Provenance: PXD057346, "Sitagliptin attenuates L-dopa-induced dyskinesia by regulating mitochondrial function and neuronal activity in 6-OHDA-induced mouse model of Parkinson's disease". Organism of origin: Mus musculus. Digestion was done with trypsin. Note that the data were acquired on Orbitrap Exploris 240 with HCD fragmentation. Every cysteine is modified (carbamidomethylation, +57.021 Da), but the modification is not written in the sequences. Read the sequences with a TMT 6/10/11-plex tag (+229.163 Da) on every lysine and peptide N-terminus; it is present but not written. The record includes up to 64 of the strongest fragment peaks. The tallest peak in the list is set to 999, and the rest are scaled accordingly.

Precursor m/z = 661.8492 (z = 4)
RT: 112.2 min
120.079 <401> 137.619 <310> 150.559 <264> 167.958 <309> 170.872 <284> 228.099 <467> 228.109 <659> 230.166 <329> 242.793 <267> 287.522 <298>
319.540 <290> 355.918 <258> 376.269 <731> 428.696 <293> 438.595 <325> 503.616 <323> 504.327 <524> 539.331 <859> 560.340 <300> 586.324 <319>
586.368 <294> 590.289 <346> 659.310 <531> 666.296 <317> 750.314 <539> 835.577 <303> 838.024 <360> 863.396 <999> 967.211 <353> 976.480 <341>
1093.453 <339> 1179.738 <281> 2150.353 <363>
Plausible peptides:
* SSADCLIQAVQGEGFLSLYK (confidence 90%)
Modifications: only the fixed ones
Monoisotopic mass: 2643.3984 Da
Mass error: -11.6 ppm
Explained intensity: 34%
Bond coverage: 6 of 19
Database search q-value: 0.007
Species: Mus musculus
Measured neutral mass: 2643.368 Da
Stretches of unproven order: S1-D4, Q8-L18
Annotation:
120.079 → immonium F
230.166 → cleaved tag
376.269 → y1
539.331 → y2
590.289 → b4
750.314 → b5
863.396 → b6
976.480 → b7